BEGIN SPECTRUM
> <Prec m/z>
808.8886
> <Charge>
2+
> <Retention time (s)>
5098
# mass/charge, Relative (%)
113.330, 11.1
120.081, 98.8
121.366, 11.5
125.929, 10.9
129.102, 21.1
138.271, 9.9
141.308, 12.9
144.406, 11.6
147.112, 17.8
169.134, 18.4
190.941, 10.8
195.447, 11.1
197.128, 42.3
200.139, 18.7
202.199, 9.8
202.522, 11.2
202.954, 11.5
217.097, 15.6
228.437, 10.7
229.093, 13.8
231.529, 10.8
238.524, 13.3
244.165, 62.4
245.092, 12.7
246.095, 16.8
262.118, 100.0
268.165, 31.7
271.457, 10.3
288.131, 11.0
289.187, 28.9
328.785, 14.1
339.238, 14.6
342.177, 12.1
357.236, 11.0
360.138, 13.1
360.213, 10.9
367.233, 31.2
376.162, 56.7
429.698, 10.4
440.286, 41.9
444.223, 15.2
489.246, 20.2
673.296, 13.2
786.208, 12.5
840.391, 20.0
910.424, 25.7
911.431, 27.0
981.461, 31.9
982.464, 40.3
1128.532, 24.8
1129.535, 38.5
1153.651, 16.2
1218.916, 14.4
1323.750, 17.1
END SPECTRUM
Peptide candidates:
1) FNNLFAAGNYSEAAK (confidence 0.99)
Molecular formula: C73H105N19O23 | Precursor mass error: -0.3 ppm | Cleavages seen: 7 of 14 | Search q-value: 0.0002 | Protein: Clathrin heavy chain (cltca, A0A671V0B5) | Residues the ladder does not order: F1-N2, A7-E12
Identified fragments:
* 147.112 = y(1)
* 289.187 = y(3)
* 910.424 = y(9)
* 981.461 = y(10)
* 1128.532 = y(11)
* 262.118 = b(2)
* 376.162 = b(3)
* 489.246 = b(4)
* 129.102 = y(1)-H2O
* 200.139 = y(2)-H2O
* 245.092 = b(2)-NH3
* 342.177 = internal NNL
* 120.081 = imm. F
* 911.431 = y(9) isotope

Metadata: Organism(s): Sparus aurata. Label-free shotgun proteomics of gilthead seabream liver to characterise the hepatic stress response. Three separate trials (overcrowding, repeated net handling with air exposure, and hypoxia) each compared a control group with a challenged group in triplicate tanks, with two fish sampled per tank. Peptides were produced with trypsin as the protease. Mass spectrometer: Q Exactive.